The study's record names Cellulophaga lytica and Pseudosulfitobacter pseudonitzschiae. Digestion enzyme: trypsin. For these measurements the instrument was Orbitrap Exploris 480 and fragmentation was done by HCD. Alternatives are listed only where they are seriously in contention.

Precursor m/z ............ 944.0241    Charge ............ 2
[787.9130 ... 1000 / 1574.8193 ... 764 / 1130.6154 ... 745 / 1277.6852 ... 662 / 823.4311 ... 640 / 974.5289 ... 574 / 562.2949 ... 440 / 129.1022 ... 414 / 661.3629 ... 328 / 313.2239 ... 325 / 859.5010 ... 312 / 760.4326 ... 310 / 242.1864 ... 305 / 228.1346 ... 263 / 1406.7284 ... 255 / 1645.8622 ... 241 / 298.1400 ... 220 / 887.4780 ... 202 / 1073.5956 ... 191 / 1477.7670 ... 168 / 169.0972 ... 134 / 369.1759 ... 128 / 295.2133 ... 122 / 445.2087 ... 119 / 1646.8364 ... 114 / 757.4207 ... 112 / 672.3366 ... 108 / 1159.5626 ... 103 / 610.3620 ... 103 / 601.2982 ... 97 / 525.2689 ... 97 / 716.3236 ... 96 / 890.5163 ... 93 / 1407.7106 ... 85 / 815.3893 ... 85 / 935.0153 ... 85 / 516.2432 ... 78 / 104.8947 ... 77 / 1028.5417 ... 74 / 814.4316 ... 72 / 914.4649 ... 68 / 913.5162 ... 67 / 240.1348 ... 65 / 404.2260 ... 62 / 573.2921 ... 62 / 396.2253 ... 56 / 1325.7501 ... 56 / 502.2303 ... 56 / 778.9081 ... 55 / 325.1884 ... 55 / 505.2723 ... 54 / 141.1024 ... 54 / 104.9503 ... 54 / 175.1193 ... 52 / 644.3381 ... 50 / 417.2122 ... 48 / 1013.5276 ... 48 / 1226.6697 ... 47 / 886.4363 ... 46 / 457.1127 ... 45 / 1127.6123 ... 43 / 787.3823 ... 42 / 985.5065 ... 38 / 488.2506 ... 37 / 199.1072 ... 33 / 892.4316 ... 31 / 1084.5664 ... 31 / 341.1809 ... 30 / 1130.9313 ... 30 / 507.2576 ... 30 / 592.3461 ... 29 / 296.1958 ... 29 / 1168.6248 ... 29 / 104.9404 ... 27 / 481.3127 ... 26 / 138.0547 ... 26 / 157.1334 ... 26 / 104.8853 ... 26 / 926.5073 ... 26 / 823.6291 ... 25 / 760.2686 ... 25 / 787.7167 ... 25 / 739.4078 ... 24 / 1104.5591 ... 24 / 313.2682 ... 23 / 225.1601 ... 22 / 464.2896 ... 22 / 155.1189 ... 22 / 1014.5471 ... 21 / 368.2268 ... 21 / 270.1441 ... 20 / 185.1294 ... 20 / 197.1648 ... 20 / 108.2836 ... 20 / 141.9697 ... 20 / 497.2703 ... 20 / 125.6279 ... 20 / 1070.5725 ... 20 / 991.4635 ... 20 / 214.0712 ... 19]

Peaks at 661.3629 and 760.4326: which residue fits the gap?
A gap of 99.0697 fits valine (V), residue mass 99.0684.

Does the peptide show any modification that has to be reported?
No, nothing to report.

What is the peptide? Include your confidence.
* LKAPAEFGVDVVVGTTQR - very strong, 99%

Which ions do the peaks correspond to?
175.12	y1
404.23	y3
505.27	y4
562.29	y5
661.36	y6
760.43	y7
859.50	y8
974.53	y9
1073.60	y10
1130.62	y11
1277.69	y12
1406.73	y13
1477.77	y14
1574.82	y15
787.91	y15^2
1645.86	y16
823.43	y16^2
887.48	y17^2
242.19	b2
313.22	b3
481.31	b5
610.36	b6
757.42	b7
913.52	b9
1028.54	b10
1127.61	b11
1226.67	b12
1325.75	b13
488.25	y4-NH3
644.34	y6-NH3
778.91	y15-H2O^2
225.16	b2-NH3
295.21	b3-H2O
296.20	b3-NH3
464.29	b5-NH3
592.35	b6-H2O
739.41	b7-H2O
935.02	precursor-H2O^2
141.10	AP-CO internal
169.10	AP internal
240.13	APA internal
298.14	PAE internal
368.23	KAPA internal
369.18	APAE internal
445.21	PAEF internal
502.23	PAEFG internal
601.30	PAEFGV internal

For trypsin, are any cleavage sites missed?
Uncut after K2; total 1.

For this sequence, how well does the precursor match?
The calculated m/z comes out at 944.0204, for an error of +4.0 ppm.

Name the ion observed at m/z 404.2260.
The peak at m/z 404.2260 is y3: the last 3 residues (TQR), charge 1+.